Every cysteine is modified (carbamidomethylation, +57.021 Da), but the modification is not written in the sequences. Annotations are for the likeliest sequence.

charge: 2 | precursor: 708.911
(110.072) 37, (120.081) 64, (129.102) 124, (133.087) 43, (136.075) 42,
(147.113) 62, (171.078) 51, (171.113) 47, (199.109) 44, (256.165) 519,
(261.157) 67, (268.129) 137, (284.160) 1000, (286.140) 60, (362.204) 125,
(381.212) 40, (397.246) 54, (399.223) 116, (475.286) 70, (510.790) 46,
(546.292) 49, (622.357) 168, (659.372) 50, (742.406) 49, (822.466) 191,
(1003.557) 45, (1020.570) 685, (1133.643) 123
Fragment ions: 120.081 Imm-F, 129.102 y1-18, 147.113 y1, 171.078 b2, 171.113 internal PT-28, 199.109 internal PT, 256.165 a3, 261.157 y2, 268.129 internal PTS-18, 284.160 b3, 286.140 internal PTS, 362.204 y3, 397.246 b4, 399.223 internal LPTS, 475.286 y4, 510.790 y9(2+), 546.292 internal PTSIF, 622.357 y5, 659.372 internal PTSIFL, 822.466 y7, 1003.557 y9-17, 1020.570 y9, 1133.643 y10
Likeliest peptide: (fo)-AAILPTSIFLTNK
Match confidence: very likely
Molecular formula: C66H109N15O19
Monoisotopic mass: 1415.8024 Da
Matched intensity: 95%
Cleavages seen: 9 of 12
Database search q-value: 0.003
Protein match: Protein arginine N-methyltransferase 5 (PRMT5, O14744)
Neutral mass: 1415.807 Da

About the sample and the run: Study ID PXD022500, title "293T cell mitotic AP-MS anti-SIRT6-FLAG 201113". Species sampled: Homo sapiens. Experimental condition: strain: HEK293T; material: cells; treatment: paclitaxel (mitotic arrest); time: mitosis; medium: DMEM with 10% fetal bovine serum; extract: anti-FLAG immunoprecipitation, in-gel digest. For digestion, trypsin was used. Spectra from Q Exactive HF, fragmentation method HCD.